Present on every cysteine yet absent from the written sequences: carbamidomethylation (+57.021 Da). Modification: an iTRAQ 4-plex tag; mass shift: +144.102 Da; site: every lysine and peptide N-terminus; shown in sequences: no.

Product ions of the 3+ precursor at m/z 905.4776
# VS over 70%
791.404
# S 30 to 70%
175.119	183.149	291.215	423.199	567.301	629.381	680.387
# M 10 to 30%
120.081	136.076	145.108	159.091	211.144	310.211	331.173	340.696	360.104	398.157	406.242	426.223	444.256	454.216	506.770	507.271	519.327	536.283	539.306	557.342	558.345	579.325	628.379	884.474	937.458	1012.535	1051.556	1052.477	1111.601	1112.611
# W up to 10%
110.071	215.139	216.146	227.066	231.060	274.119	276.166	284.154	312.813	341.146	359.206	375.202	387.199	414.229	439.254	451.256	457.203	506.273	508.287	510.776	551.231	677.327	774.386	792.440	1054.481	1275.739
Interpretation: DGHLLFGQVPLVEIDGMMLTQTR
How sure: 0.99
Mods: only the fixed ones; Monoisotopic mass: 2713.4053 Da; Intensity explained: 37%; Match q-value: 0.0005; Protein match: Glutathione S-transferase A4 (Gsta4, P24472); Organism: Mus musculus; Neutral mass: 2713.411 Da; Order not fixed by the main ion series: D1-H3, P10-I14, G16-M17, M18-Q21
Explained peaks: imm H (110.071), imm F (120.081), cleaved tag (145.108), y1 (175.119), y2 (276.166), b4^2+ (284.154), internal-VPL (310.211), b5^2+ (340.696), y6^2+ (375.202), y3-NH3 (387.199), b6^2+ (414.229), a3 (426.223), internal-PLVE (439.254), b3 (454.216), b8^2+ (506.770), b8^2+ isotope (507.271), a4 (539.306), b4 (567.301), b5 (680.387), b7 (884.474), y8 (937.458), b8 (1012.535), y9 (1052.477), b9 (1111.601), b9 isotope (1112.611)

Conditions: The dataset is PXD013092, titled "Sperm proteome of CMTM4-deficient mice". The sample was sourced from Mus musculus. Proteins were proteolysed with trypsin. What were the spectra measured on? Q Exactive.